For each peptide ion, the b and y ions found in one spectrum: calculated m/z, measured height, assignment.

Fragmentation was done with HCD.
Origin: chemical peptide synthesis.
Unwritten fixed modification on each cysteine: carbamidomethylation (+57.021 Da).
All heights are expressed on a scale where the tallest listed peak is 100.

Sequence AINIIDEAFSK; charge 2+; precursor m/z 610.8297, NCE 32
147.113 8 y1
185.128 38 b2
234.145 17 y2
299.171 70 b3
381.213 20 y3
412.255 11 b4
452.250 16 y4
581.293 23 y5
696.320 49 y6
809.404 100 y7
922.488 26 y8
1036.531 53 y9

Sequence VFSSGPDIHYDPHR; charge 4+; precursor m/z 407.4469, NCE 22
156.593 1 y2²⁺
175.119 6 y1
205.119 84 y3²⁺
247.144 25 b2
312.178 12 y2
313.159 4 y7³⁺
334.176 3 b3
344.164 2 y5²⁺
383.853 14 y9³⁺
402.860 14 y10³⁺
409.231 30 y3
412.694 9 y6²⁺
431.871 10 y11³⁺
460.881 13 y12³⁺
469.236 18 y7²⁺
509.904 5 y13³⁺
524.258 4 y4
526.749 6 y8²⁺
575.282 31 b6
603.786 100 y10²⁺
609.775 3 b11²⁺
647.302 57 y11²⁺
687.321 9 y5
690.818 19 y12²⁺
824.380 6 y6

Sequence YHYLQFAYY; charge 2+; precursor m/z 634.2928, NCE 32
182.081 100 y1
301.130 55 b2
345.145 74 y2
353.171 11 b5²⁺
464.193 61 b3
577.277 25 b4
705.336 70 b5
852.404 68 b6
923.441 90 b7
1086.504 8 b8

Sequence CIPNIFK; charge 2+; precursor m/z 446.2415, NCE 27
147.113 3 y1
274.122 12 b2
294.181 5 y2
309.684 6 y5²⁺
407.265 4 y3
521.308 3 y4
618.361 100 y5

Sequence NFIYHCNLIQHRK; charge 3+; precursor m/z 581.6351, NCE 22
262.119 29 b2
375.203 18 b3
531.745 4 b8²⁺
534.790 4 y8²⁺
568.331 14 y4
603.320 21 y9²⁺
684.851 79 y10²⁺
741.393 100 y11²⁺
814.928 4 y12²⁺
1062.483 4 b8

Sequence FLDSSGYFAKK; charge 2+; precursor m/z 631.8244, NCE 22
147.113 14 y1
261.160 67 b2
275.208 7 y2
346.245 7 y3
376.187 32 b3
444.235 4 y8²⁺
463.219 8 b4
493.313 6 y4
501.748 46 y9²⁺
550.251 4 b5
558.290 33 y10²⁺
607.272 2 b6
656.377 4 y5
713.398 19 y6
770.336 3 b7
800.430 16 y7
887.462 29 y8
917.404 2 b8
988.441 3 b9
1002.489 100 y9
1115.573 5 y10

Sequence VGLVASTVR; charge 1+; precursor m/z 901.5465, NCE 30
175.119 100 y1
270.181 42 b3
274.187 22 y2
369.250 17 b4
375.235 10 y3
440.287 12 b5
462.267 16 y4
628.366 14 b7